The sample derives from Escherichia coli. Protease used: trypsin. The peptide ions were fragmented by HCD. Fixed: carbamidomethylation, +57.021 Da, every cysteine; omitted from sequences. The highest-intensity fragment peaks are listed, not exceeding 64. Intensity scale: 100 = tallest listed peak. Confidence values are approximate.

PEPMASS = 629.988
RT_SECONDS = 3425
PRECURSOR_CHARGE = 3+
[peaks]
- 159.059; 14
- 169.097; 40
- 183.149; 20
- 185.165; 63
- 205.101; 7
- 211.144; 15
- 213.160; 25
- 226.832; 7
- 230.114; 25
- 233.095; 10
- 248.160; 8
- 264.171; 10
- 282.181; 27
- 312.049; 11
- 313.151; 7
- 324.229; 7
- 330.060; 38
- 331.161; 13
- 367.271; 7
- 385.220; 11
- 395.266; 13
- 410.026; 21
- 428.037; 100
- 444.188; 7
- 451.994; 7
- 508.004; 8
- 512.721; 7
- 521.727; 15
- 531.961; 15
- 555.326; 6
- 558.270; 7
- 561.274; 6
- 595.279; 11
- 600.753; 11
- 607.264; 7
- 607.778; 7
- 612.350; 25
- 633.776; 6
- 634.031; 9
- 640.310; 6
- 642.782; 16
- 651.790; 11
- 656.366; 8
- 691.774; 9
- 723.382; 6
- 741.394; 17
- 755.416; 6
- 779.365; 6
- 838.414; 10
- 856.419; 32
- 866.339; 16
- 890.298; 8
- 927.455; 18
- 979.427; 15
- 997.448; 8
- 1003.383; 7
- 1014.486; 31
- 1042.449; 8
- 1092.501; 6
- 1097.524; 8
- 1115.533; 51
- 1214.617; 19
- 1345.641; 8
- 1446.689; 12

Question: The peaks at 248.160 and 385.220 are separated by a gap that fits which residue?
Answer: Taking the difference yields 137.060, in agreement with histidine (H), residue mass 137.059.

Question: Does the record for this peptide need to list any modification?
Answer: No.

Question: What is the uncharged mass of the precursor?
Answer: Neutral mass: 1886.942 Da; formula: (m/z − 1.00728) × 3.

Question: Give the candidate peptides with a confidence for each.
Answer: VLTQTMVTSADEGGLHTK, 99%

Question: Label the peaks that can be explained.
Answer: a2 (185.17); b2 (213.16); y2 (248.16); int TQT-H2O (313.15); int TQT (331.16); y3 (385.22); y5 (555.33); y11^2 (558.27); y6 (612.35); y7-H2O (723.38); y7 (741.39); b7-H2O (755.42); y15-NH3^2 (779.37); y16^2 (838.41); y8 (856.42); y9 (927.46); y10-NH3 (997.45); y10 (1014.49); y11-H2O (1097.52); y11 (1115.53); y12 (1214.62); y13 (1345.64); y14 (1446.69)

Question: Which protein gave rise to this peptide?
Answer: Type II NADH:quinone oxidoreductase (ndh, P00393), residues 243 to 260.

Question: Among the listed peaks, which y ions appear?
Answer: y2, y3, y5, y6, y7, y8, y9, y10, y11, y12, y13, y14 and y16.

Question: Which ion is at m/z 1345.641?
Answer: Assignment for m/z 1345.641: y13, i.e. the last 13 residues (MVTSADEGGLHTK), charge 1+.

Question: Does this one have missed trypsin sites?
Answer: No missed sites.